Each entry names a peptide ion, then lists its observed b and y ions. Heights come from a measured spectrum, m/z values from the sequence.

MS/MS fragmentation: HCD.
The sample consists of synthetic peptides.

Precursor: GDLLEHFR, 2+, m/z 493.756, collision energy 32
173.056 165 b(2)
175.119 712 y(1)
286.140 321 b(3)
294.648 39 y(4)++
322.187 441 y(2)
351.190 284 y(5)++
399.224 194 b(4)
407.732 117 y(6)++
459.246 464 y(3)
465.246 149 y(7)++
588.289 999 y(4)
665.325 34 b(6)
701.373 828 y(5)
814.457 127 y(6)

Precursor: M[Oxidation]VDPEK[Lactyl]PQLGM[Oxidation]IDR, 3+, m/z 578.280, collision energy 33
175.119 999 y(1)
247.111 190 b(2)
362.138 524 b(3)
403.230 109 y(3)
473.245 206 y(8)++
588.233 153 b(5)
607.287 479 y(5)
686.350 139 y(11)++
720.371 313 y(6)
788.349 210 b(6)
848.429 148 y(7)
945.482 413 y(8)

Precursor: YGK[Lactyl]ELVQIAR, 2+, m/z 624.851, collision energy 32
175.119 210 y(1)
221.092 123 b(2)
246.156 246 y(2)
350.229 10 y(6)++
359.240 216 y(3)
421.208 665 b(3)
487.299 487 y(4)
514.809 159 y(8)++
543.319 8 y(9)++
550.251 157 b(4)
586.367 683 y(5)
663.335 60 b(5)
699.451 757 y(6)
762.403 37 b(6)
828.494 999 y(7)
890.462 19 b(7)
1003.546 7 b(8)
1028.610 168 y(8)
1074.583 3 b(9)
1085.631 298 y(9)

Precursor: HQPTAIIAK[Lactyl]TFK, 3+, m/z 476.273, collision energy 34
147.113 178 y(1)
232.616 34 b(4)++
266.125 999 b(2)
268.135 22 b(5)++
294.181 203 y(2)
333.695 44 y(5)++
390.237 37 y(6)++
395.229 323 y(3)
464.225 59 b(4)
535.262 767 b(5)
595.345 338 y(4)
648.346 524 b(6)
666.382 940 y(5)
761.430 54 b(7)
779.466 621 y(6)
892.550 47 y(7)
963.587 24 y(8)

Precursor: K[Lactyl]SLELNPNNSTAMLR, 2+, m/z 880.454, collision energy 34
175.119 100 y(1)
288.155 142 b(2)
288.203 37 y(2)
401.239 177 b(3)
419.243 35 y(3)
490.281 26 y(4)
502.253 29 y(9)++
530.282 119 b(4)
559.275 8 y(10)++
591.328 31 y(5)
643.366 22 b(5)
678.360 49 y(6)
757.409 30 b(6)
792.403 45 y(7)
793.398 8 b(14)++
906.446 49 y(8)
1003.499 999 y(9)
1117.542 483 y(10)
1230.626 282 y(11)
1341.664 26 b(12)
1359.669 136 y(12)
1472.753 83 y(13)
1559.785 55 y(14)

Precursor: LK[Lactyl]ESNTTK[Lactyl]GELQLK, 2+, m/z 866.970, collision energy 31
147.113 282 y(1)
260.197 273 y(2)
314.207 999 b(2)
388.255 44 y(3)
443.250 430 b(3)
501.340 209 y(4)
530.282 79 b(4)
552.283 69 b(9)++
630.382 61 y(5)
687.404 514 y(6)
710.370 40 y(12)++
737.375 11 b(12)++
745.373 78 b(6)
810.428 49 y(13)++
887.520 149 y(7)
988.567 257 y(8)
1089.615 159 y(9)
1203.658 136 y(10)
1232.600 50 b(10)
1290.690 269 y(11)
1419.733 411 y(12)

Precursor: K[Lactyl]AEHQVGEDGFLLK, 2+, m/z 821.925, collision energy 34
147.113 895 y(1)
260.197 731 y(2)
272.160 235 b(2)
373.281 297 y(3)
401.203 347 b(3)
476.230 79 b(8)++
520.349 54 y(4)
533.744 166 b(9)++
538.262 369 b(4)
562.254 375 b(10)++
577.371 388 y(5)
621.828 199 y(11)++
635.789 64 b(11)++
666.321 739 b(5)
686.349 101 y(12)++
692.331 227 b(12)++
692.398 158 y(6)
721.867 111 y(13)++
765.389 655 b(6)
821.440 855 y(7)
878.462 469 y(8)
951.453 131 b(8)
977.530 479 y(9)
1066.480 337 b(9)
1105.589 266 y(10)
1123.501 726 b(10)
1270.570 999 b(11)
1371.690 95 y(12)
1383.654 504 b(12)
1496.738 125 b(13)

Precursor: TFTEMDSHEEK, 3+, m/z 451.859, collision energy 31
147.113 999 y(1)
203.103 459 y(3)++
249.123 146 b(2)
271.632 19 y(4)++
276.155 90 y(2)
315.148 198 y(5)++
350.171 5 b(3)
372.662 32 y(6)++
405.198 71 y(3)
438.182 152 y(7)++
502.703 54 y(8)++
542.257 148 y(4)
553.227 318 y(9)++
626.761 4 y(10)++
629.289 220 y(5)
744.316 209 y(6)
875.356 399 y(7)
1004.399 85 y(8)
1105.447 11 y(9)

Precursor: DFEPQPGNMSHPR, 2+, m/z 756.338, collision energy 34
175.119 91 y(1)
263.103 141 b(2)
272.172 117 y(2)
392.145 37 b(3)
409.231 31 y(3)
448.214 118 y(8)++
489.198 11 b(4)
496.263 37 y(4)
560.769 66 y(10)++
617.257 6 b(5)
627.303 32 y(5)
741.346 22 y(6)
798.368 61 y(7)
895.420 999 y(8)
1023.479 51 y(9)
1120.532 357 y(10)
1249.574 14 y(11)

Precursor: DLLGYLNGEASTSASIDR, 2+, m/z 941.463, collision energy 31
175.119 999 y(1)
229.118 670 b(2)
290.146 143 y(2)
342.202 344 b(3)
399.224 723 b(4)
403.230 54 y(3)
490.262 168 y(4)
561.299 112 y(5)
562.287 234 b(5)
648.331 252 y(6)
675.371 74 b(6)
742.355 11 y(14)++
749.379 204 y(7)
770.866 96 y(15)++
827.408 323 y(16)++
836.411 409 y(8)
846.436 10 b(8)
907.448 501 y(9)
1036.491 296 y(10)
1093.512 418 y(11)
1207.555 678 y(12)
1234.595 14 b(12)
1320.639 295 y(13)
1321.627 181 b(13)
1483.702 113 y(14)
1540.724 79 y(15)
1653.808 9 y(16)

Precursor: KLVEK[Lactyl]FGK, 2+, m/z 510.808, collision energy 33
147.113 122 y(1)
204.134 189 y(2)
242.186 79 b(2)
335.710 15 b(5)++
341.255 51 b(3)
351.203 317 y(3)
470.297 25 b(4)
551.319 264 y(4)
670.413 68 b(5)
680.361 350 y(5)
779.430 999 y(6)
817.482 39 b(6)
874.503 37 b(7)
892.514 695 y(7)

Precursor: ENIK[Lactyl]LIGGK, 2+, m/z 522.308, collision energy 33
147.113 900 y(1)
204.134 308 y(2)
244.093 659 b(2)
244.166 27 y(5)++
261.156 24 y(3)
357.177 999 b(3)
557.293 37 b(4)
670.377 112 b(5)
783.461 30 b(6)

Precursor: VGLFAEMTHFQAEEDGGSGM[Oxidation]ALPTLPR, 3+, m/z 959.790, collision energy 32
157.097 105 b(2)
175.119 54 y(1)
270.181 100 b(3)
272.172 188 y(2)
292.182 71 y(5)++
385.256 49 y(3)
417.250 18 b(4)
486.271 4 y(9)++
486.303 10 y(4)
488.287 26 b(5)
567.276 11 b(10)++
583.356 999 y(5)
617.329 34 b(6)
666.824 7 b(12)++
696.440 105 y(6)
767.477 212 y(7)
773.364 13 y(15)++
914.513 20 y(8)
953.917 20 b(18)++
971.534 116 y(9)
982.428 16 b(19)++
986.476 4 b(9)
1014.976 9 y(19)++
1058.566 20 y(10)
1133.545 26 b(10)
1172.609 23 y(12)
1231.060 14 y(23)++
1261.603 32 b(11)
1287.636 61 y(13)
1303.599 3 b(25)++
1332.641 42 b(12)
1389.647 19 y(26)++
1416.679 13 y(14)
1461.683 38 b(13)
1545.721 18 y(15)
1590.726 7 b(14)
1705.753 26 b(15)

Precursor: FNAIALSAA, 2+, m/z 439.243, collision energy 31
161.092 479 y(2)
248.124 136 y(3)
262.119 285 b(2)
333.156 479 b(3)
361.208 19 y(4)
446.240 159 b(4)
517.277 679 b(5)
630.361 999 b(6)
717.393 37 b(7)
788.430 62 b(8)